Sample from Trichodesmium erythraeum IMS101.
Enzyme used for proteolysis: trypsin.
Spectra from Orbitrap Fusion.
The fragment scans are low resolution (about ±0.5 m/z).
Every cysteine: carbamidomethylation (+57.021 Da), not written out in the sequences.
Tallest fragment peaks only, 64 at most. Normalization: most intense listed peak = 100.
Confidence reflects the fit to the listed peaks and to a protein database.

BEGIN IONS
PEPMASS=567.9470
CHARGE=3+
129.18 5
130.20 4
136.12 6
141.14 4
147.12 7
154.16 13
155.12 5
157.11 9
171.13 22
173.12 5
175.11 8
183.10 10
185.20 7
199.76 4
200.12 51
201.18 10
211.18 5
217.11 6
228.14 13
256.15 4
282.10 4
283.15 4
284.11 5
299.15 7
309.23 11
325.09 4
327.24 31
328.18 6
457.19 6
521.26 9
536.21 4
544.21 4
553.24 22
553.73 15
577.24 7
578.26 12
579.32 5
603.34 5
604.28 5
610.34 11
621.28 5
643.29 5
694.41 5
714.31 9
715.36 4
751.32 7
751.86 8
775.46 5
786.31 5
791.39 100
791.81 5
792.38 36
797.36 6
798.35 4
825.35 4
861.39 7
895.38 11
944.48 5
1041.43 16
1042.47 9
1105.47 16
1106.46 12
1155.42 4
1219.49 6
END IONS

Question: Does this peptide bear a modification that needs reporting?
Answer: Yes. The peptide carries the following: oxidation on M9.

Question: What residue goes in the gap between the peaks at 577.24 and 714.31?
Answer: A difference of 137.07 is observed; it matches histidine (H), residue mass 137.06.

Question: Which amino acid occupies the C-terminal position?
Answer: The residue is lysine (K).

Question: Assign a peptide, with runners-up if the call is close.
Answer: NIAAINPFM(ox)HAETEK
Confidence: high

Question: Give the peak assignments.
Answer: 147.12 -> y(1)+, 577.24 -> y(5)+, 714.31 -> y(6)+, 861.39 -> y(7)+, 1105.47 -> y(9)+, 553.24 -> y(9)++, 1219.49 -> y(10)+, 610.34 -> y(10)++, 228.14 -> b(2)+, 299.15 -> b(3)+, 694.41 -> b(7)+, 211.18 -> b(2)-NH3+, 200.12 -> a(2)+, 715.36 -> y(6)+ isotope, 1106.46 -> y(9)+ isotope

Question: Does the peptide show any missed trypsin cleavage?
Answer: Missed sites: 0.

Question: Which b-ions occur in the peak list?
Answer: b2, b3 and b7.

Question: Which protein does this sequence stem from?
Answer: Glycosyl transferase, group 1 (Tery_2168, Q113C3), residues 1031 to 1045.